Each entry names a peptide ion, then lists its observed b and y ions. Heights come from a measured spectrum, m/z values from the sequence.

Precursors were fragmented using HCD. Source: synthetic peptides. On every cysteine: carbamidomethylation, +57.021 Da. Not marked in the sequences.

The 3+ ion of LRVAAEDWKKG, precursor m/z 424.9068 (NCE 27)
204.134[22.0] = y2+
220.653[7.0] = b4++
256.171[9.0] = b5++
259.658[93.0] = y4++
270.192[12.0] = b2+
317.171[40.0] = y5++
320.692[11.0] = b6++
332.229[23.0] = y3+
369.261[17.0] = b3+
378.206[6.0] = b7++
381.693[9.0] = y6++
417.211[8.0] = y7++
440.298[57.0] = b4+
452.730[8.0] = y8++
502.264[8.0] = y9++
511.335[100.0] = b5+
518.309[57.0] = y4+
633.336[39.0] = y5+
640.378[38.0] = b6+
755.405[68.0] = b7+
762.378[14.0] = y6+

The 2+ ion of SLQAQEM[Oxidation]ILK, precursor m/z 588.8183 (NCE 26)
147.113[23.0] = y1+
201.123[43.0] = b2+
260.197[14.0] = y2+
329.182[28.0] = b3+
373.281[8.0] = y3+
389.212[4.0] = y6++
400.219[9.0] = b4+
488.760[46.0] = y8++
520.316[10.0] = y4+
528.278[1.0] = b5+
545.302[4.0] = y9++
649.359[23.0] = y5+
657.320[1.0] = b6+
777.417[36.0] = y6+
804.356[2.0] = b7+
848.455[100.0] = y7+
917.440[4.0] = b8+
976.513[60.0] = y8+
1030.524[4.0] = b9+

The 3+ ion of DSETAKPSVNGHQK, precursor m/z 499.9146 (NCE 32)
147.113[6.0] = y1+
203.066[32.0] = b2+
275.171[9.0] = y2+
292.151[4.0] = y5++
332.109[5.0] = b3+
341.685[3.0] = y6++
412.230[8.0] = y3+
433.157[2.0] = b4+
433.728[24.0] = y8++
469.252[14.0] = y4+
497.775[25.0] = y9++
533.294[12.0] = y10++
583.295[28.0] = y5+
583.817[46.0] = y11++
648.339[29.0] = y12++
682.363[3.0] = y6+
691.855[4.0] = y13++
769.395[8.0] = y7+
816.373[3.0] = b8+
866.448[100.0] = y8+
994.543[2.0] = y9+
1065.580[2.0] = y10+

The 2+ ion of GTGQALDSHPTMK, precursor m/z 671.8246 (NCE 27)
147.113[15.0] = y1+
159.076[20.0] = b2+
278.153[11.0] = y2+
344.156[17.0] = b4+
379.201[8.0] = y3+
415.194[20.0] = b5+
464.731[2.0] = y8++
476.254[100.0] = y4+
500.250[9.0] = y9++
528.278[10.0] = b6+
564.279[13.0] = y10++
592.790[83.0] = y11++
613.313[13.0] = y5+
643.305[26.0] = b7+
700.345[49.0] = y6+
730.337[4.0] = b8+
815.372[92.0] = y7+
867.396[42.0] = b9+
928.456[97.0] = y8+
964.448[4.0] = b10+
999.493[100.0] = y9+
1065.496[5.0] = b11+
1127.551[3.0] = y10+
1184.573[12.0] = y11+
1196.536[10.0] = b12+

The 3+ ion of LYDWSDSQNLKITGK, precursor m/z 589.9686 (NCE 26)
147.113[1.0] = y1+
204.134[3.0] = y2+
277.155[14.0] = b2+
305.182[6.0] = y3+
392.182[11.0] = b3+
418.266[3.0] = y4+
494.793[5.0] = y9++
546.361[3.0] = y5+
552.306[6.0] = y10++
595.822[26.0] = y11++
659.445[1.0] = y6+
688.862[28.0] = y12++
746.376[100.0] = y13++
773.488[3.0] = y7+
827.907[28.0] = y14++
988.579[3.0] = y9+
1103.605[2.0] = y10+
1190.638[4.0] = y11+